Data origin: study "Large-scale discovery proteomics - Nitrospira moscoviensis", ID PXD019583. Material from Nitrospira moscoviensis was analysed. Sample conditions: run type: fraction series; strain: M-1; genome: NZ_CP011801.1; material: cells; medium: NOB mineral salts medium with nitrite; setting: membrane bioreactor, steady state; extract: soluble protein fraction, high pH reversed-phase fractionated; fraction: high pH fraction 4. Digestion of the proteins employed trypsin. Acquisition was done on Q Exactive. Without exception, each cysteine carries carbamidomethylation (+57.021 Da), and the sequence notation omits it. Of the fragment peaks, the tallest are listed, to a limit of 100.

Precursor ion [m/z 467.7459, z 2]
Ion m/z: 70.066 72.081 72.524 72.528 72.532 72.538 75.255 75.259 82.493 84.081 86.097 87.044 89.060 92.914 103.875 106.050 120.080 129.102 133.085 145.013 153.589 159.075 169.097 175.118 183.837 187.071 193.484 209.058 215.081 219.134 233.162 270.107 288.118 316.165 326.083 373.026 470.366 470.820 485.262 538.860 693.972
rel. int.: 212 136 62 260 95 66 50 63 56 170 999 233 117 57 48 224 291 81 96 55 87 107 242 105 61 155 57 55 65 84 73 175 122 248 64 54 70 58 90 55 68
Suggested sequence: GETIPAFLS (95%)
Formula: C43H67N9O14 | Calculated monoisotopic mass: 933.4807 Da | Mass error: -3.7 ppm | Explained intensity: 52% | Cleavages seen: 4 of 8 | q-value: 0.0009 | Precursor neutral mass: 933.477 Da
Fragment annotation: y1 (106.050) | y2 (219.134) | b2 (187.071) | b3 (288.118) | b3-H2O (270.107) | a2 (159.075) | int PA (169.097) | int PAF (316.165) | immonium P (70.066) | immonium L/I (86.097) | immonium F (120.080)